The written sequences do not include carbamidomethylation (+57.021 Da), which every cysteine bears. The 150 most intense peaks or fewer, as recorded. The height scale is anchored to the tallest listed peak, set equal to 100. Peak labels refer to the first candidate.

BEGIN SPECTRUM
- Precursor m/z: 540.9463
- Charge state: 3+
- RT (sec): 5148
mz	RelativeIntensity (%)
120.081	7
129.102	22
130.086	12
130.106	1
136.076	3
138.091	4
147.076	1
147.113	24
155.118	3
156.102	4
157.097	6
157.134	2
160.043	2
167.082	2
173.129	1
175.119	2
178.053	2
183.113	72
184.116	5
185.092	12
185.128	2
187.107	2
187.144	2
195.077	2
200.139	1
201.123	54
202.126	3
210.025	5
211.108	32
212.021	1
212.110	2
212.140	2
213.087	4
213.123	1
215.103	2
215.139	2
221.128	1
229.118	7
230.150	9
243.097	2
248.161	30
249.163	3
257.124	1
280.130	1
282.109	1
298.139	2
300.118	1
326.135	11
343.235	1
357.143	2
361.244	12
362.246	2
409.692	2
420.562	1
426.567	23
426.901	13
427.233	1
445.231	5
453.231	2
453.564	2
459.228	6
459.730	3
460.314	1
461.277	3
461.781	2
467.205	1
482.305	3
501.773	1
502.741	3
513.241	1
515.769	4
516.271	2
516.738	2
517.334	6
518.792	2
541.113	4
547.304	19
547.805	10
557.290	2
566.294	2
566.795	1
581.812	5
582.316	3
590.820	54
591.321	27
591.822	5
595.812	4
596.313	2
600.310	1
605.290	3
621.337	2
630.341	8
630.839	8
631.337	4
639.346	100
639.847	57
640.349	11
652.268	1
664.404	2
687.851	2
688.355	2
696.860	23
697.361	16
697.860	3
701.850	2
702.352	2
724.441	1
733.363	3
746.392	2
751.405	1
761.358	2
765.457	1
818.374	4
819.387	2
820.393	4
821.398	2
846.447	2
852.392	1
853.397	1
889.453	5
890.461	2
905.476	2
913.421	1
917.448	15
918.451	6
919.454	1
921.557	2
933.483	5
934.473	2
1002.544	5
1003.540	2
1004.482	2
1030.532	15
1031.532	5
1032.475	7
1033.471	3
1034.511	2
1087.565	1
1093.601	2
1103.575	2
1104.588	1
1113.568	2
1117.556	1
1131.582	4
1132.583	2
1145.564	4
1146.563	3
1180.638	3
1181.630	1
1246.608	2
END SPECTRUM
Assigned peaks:
y1 +K 147.113
y2 +T 248.161
y3 +L 361.244
y4 +V 460.314
y5 +G 517.334
y6 +F 664.404
y7 +T 765.457
y8 +R 921.557
y8^2+ 461.277
y9^2+ +D 518.792
y10 +G 1093.601
y10^2+ 547.304
y11 +S 1180.638
y11^2+ 590.820
y12^2+ +P 639.346
y12^3+ 426.567
y13^2+ +D 696.860
y14^2+ +V 746.392
b2 +EV 229.118
y1-H2O 129.102
y1-NH3 130.086
y2-H2O 230.150
y3-H2O 343.235
y11-H2O^2+ 581.812
y12-H2O^2+ 630.341
y12-NH3^2+ 630.839
y13-H2O^2+ 687.851
b2-H2O 211.108
b3-H2O 326.135
a2 201.123
internal GV 157.097
internal PS-H2O 167.082
internal PS 185.092
internal VD-CO 187.107
internal LT-CO 187.144
internal DP 213.087
internal VD 215.103
internal LT 215.139
internal DPS-H2O 282.109
internal DPS 300.118
internal DPSG 357.143
internal PSGDR 513.241
imm. F 120.081
y1-H2O isotope 130.106
a2 isotope 202.126
b2-H2O isotope 212.110
y2 isotope 249.163
y3 isotope 362.246
y12^3+ isotope 426.901
y12^3+ 2nd isotope 427.233
y8^2+ isotope 461.781
y10^2+ isotope 547.805
y11-H2O^2+ isotope 582.316
y11^2+ isotope 591.321
y11^2+ 2nd isotope 591.822
y12-NH3^2+ isotope 631.337
y12^2+ isotope 639.847
y12^2+ 2nd isotope 640.349
y13-H2O^2+ isotope 688.355
y13^2+ isotope 697.361
y13^2+ 2nd isotope 697.860
Top candidate: EVDPSGDRTFGVLTK
How sure: very strong, 99%
Calculated monoisotopic mass: 1619.8155 Da; Mass error: +1.0 ppm; Intensity explained: 69%; Backbone bonds with an ion: 14 of 14; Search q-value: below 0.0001; Neutral mass: 1619.817 Da; Order taken from the database: none

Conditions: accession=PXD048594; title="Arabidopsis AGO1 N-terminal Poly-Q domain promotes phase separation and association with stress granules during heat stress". The specimen is from Arabidopsis thaliana. Recorded for this sample: material: seedlings, GFP immunoprecipitate. Proteolysis: trypsin. Instrument | Q Exactive Plus.